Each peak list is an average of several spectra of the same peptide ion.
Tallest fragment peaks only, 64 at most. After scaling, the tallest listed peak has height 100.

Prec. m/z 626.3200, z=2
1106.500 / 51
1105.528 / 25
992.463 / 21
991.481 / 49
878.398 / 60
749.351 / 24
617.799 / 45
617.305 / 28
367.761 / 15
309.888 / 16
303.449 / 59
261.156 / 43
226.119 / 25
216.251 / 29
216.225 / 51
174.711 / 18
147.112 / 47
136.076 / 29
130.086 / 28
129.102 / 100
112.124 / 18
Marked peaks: [(147.11, "y1 +K"), (261.16, "y2 +N"), (749.35, "b6"), (878.40, "b7 +E"), (991.48, "b8 +L"), (1105.53, "b9 +N"), (129.10, "y1-H2O"), (130.09, "y1-NH3"), (617.31, "precursor-H2O^2+"), (617.80, "precursor-NH3^2+"), (136.08, "imm(Y)")]
Plausible peptides:
1) YTARQEELNK [0.90]
PTMs: none
Elemental formula: C53H86N16O19
Theoretical neutral mass: 1250.6255 Da
Matched intensity: 61%

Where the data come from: Sample: Escherichia coli. How were the ions fragmented? By HCD.